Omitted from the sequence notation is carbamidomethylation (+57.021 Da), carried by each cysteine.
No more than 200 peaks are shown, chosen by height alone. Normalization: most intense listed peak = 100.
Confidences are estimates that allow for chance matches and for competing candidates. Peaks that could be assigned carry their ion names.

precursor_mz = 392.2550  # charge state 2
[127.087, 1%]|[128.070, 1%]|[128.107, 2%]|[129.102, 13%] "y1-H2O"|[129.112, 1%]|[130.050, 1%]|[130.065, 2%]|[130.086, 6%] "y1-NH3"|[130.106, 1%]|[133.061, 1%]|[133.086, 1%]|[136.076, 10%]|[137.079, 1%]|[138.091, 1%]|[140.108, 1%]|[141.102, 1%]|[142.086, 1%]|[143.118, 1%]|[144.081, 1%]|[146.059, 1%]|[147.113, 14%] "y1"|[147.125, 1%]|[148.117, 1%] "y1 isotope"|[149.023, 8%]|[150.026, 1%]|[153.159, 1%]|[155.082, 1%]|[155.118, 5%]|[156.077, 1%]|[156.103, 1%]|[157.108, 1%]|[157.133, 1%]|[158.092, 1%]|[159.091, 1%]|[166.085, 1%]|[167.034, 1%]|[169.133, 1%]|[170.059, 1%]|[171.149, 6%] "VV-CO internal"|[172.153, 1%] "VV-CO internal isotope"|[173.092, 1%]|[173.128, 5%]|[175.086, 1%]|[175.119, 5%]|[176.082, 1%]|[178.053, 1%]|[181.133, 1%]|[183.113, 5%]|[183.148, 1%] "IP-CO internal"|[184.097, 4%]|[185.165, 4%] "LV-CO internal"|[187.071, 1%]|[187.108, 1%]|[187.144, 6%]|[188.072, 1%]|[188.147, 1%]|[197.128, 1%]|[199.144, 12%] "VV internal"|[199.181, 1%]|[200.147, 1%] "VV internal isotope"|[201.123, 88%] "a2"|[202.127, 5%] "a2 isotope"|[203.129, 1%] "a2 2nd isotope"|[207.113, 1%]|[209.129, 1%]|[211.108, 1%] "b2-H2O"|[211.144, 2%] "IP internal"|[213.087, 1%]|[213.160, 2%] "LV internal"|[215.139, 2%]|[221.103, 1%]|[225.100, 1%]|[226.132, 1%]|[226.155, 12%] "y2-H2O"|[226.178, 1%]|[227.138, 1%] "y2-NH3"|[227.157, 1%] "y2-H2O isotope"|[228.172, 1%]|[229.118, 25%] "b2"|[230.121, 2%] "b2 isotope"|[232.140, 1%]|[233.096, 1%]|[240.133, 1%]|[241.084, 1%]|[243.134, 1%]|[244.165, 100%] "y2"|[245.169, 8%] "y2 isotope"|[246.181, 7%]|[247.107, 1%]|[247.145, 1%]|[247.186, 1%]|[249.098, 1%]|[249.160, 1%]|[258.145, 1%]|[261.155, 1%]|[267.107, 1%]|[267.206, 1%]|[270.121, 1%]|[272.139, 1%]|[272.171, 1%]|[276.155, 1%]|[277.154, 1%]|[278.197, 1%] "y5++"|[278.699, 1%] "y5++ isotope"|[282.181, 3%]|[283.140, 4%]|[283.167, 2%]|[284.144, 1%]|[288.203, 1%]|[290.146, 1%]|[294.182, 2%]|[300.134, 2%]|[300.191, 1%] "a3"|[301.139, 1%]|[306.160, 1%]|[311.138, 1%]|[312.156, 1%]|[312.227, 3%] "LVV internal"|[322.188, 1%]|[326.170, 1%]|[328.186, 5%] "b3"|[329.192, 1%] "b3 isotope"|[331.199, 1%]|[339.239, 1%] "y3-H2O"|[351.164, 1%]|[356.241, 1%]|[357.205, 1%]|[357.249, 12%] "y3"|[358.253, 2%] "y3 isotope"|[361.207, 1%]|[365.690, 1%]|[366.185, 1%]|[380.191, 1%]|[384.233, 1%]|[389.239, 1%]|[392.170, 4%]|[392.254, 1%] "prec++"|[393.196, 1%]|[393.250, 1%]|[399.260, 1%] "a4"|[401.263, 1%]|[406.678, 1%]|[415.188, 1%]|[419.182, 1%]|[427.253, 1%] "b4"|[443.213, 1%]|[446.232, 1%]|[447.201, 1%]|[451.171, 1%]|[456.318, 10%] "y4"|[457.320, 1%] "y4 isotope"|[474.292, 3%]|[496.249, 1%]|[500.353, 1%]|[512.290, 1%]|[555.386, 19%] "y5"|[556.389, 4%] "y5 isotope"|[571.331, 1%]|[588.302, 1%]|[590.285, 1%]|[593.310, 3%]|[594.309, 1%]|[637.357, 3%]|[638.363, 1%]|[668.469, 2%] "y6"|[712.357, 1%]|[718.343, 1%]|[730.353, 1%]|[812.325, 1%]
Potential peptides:
- N[Deamidated]LVVIPK, confident, 99%
PTMs: deamidation on N1
Formula: C37H66N8O10
Precursor error: +6.7 ppm
Intensity explained: 72%
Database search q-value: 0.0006
Protein match: Aldo-keto reductase family 1 member B1 (AKR1B1, P15121)
Position in protein: 257-263
Neutral mass: 782.495 Da
Residues the ladder does not order: none

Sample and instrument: Sampled organism(s): Homo sapiens. Sample conditions: material: lens fiber cells; extract: urea-insoluble fraction; lens region: outer nucleus. Protease: trypsin. Instrument: Q Exactive (fragmentation by HCD).